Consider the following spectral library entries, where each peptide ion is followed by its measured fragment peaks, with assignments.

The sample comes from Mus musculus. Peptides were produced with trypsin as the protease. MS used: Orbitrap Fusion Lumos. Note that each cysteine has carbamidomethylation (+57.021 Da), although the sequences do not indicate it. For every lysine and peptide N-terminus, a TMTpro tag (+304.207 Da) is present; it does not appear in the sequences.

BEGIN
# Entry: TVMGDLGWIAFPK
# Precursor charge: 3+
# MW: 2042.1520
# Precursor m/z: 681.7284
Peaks
	104.053   3.5 <immonium M>
	110.072   3.8
	120.081   19.8 <immonium F>
	136.076   9.6
	159.092   100.0 <immonium W>
	175.120   5.3
	183.151   3.7
	187.089   3.7
	213.088   3.9
	216.115   5.3 <internal GW-CO>
	230.172   10.9
	244.109   5.3 <internal GW>
	272.176   3.2
	274.692   12.3 <y2^2>
	304.097   2.8 <internal MGD>
	305.215   10.6 <whole tag>
	387.727   4.8
	388.290   4.3
	392.251   3.3
	406.263   9.7 <b1>
	444.274   2.8
	451.323   23.5 <y1>
	489.768   2.6
	505.333   18.6 <b2>
	524.786   2.7
	545.343   2.3
	547.373   4.5
	548.375   77.0 <y2>
	559.811   2.4
	582.807   5.7
	633.396   2.5
	636.377   13.2 <b3>
	653.372   2.7
	654.377   3.1
	660.405   6.4
	693.396   3.8 <b4>
	695.442   11.2 <y3>
	745.435   4.6
	762.440   2.7
	766.481   11.7 <y4>
	767.468   4.1
	774.444   11.8
	807.434   2.6
	808.423   58.1 <b5>
	845.474   2.3
	863.484   3.0
	874.487   2.9
	875.474   4.4
	879.565   2.2 <y5>
	887.537   5.6
	893.519   2.3
	921.510   19.7 <b6>
	930.532   3.2
	934.527   3.0
	977.532   4.3
	978.528   82.8 <b7>
	1000.626   3.6
	1021.538   3.6
	1022.537   5.2
	1047.543   2.6
	1120.632   2.4
	1136.621   6.6 <a8>
	1164.616   6.7 <b8>
	1265.643   4.8
END
P(correct): 99%